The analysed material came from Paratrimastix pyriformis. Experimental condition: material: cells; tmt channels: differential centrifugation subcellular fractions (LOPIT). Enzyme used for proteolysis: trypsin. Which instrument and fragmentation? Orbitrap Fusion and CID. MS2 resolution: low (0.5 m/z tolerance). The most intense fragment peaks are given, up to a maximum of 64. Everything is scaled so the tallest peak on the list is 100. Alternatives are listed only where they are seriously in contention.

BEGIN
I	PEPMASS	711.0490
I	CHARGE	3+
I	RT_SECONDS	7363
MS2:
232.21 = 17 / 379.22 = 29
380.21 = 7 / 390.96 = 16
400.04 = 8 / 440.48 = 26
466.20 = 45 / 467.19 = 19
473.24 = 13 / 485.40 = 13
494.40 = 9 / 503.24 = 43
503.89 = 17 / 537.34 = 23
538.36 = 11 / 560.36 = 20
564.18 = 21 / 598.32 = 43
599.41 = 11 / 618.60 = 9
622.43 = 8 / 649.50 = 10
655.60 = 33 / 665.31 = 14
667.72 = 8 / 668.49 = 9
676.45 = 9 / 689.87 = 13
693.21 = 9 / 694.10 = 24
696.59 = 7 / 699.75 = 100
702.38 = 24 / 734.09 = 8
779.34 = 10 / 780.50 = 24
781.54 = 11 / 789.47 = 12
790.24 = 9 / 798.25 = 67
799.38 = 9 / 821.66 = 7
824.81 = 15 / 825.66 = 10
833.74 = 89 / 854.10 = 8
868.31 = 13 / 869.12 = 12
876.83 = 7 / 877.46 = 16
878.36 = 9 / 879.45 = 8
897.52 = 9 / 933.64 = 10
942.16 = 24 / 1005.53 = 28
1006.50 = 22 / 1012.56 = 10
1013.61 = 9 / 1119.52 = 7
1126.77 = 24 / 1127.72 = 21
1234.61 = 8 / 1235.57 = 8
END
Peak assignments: {"232.21": "y2", "379.22": "y3", "466.20": "y4", "537.34": "y5", "665.31": "y6", "779.34": "y7", "1005.53": "y9", "503.24": "y9 2+", "1119.52": "y10", "560.36": "y10 2+", "1234.61": "y11", "485.40": "b3", "598.32": "b4", "897.52": "b7", "1012.56": "b8", "1126.77": "b9", "564.18": "b9 2+", "734.09": "b12 2+", "798.25": "b13 2+", "833.74": "b14 2+", "877.46": "b15 2+", "780.50": "b6-H2O", "380.21": "y3 isotope", "467.19": "y4 isotope", "538.36": "y5 isotope", "599.41": "b4 isotope", "781.54": "b6-H2O isotope", "1006.50": "y9 isotope", "1127.72": "b9 isotope"}
First choice: (tmt)-AIAILSVDNPENQASFGR, probability 0.99
PTMs: a TMT 6/10/11-plex tag on the N-terminus | Precursor error: -1.0 ppm | Explained intensity: 56% | Species: Paratrimastix pyriformis | Order taken from the database: A1-A3, L5-V7, P10-E11, G17-R18